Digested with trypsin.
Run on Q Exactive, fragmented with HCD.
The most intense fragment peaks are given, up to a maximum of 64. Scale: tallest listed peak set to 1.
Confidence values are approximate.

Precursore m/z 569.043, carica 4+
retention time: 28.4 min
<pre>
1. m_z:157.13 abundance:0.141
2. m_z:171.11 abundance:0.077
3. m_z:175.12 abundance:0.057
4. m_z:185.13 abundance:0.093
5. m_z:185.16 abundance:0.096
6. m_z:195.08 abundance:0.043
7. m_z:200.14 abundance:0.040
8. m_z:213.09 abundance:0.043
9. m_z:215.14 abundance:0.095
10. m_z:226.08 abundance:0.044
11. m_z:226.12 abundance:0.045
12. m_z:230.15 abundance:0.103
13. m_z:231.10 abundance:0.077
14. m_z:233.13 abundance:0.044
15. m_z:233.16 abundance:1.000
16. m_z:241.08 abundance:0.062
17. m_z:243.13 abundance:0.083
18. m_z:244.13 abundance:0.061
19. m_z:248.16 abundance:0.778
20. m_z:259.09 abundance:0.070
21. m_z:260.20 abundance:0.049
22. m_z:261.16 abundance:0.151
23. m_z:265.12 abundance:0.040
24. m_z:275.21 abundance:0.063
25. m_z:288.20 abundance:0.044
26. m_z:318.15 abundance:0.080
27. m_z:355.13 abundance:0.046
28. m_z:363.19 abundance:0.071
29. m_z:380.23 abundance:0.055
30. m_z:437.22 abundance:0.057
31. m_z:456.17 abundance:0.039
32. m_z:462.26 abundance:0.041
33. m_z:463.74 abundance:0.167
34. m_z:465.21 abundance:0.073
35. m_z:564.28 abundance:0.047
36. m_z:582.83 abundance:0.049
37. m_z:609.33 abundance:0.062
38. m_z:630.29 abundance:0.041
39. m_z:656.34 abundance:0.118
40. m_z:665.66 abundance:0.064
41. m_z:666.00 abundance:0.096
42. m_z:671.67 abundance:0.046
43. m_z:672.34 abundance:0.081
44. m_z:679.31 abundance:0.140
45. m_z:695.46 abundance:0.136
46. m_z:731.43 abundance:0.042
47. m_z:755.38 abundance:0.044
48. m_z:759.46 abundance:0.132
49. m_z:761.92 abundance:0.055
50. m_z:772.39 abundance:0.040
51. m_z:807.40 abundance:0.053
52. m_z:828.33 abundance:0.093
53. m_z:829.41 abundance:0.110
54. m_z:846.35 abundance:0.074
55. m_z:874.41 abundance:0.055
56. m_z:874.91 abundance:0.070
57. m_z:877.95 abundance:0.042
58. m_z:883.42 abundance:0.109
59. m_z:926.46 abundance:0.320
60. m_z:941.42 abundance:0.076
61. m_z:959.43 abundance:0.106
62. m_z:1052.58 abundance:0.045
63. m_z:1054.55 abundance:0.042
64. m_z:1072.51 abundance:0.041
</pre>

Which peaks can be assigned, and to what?
248.16 = y2, 363.19 = y3, 462.26 = y4, 609.33 = y5, 772.39 = y6, 829.41 = y7, 926.46 = y8, 463.74 = y8^2, 1054.55 = y9, 877.95 = y15^2, 671.67 = y17^3, 261.16 = b2, 230.15 = y2-H2O, 233.16 = a2, 215.14 = int IE-CO, 231.10 = int EE-CO, 241.08 = int EE-H2O, 243.13 = int IE, 244.13 = int DK, 259.09 = int EE, 318.15 = int PGY, 465.21 = int PGYF, 564.28 = int PGYFV, 679.31 = int PGYFVD

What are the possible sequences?
FIEENTDKEIKPGYFVDTK
ID confidence: 99%

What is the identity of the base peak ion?
Identity of m/z 233.16: a2 - the first 2 residues (FI), charge 1+, minus CO.

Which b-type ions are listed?
b2.

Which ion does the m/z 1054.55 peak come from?
The ion y9 accounts for m/z 1054.55: the last 9 residues (KPGYFVDTK), charge 1+.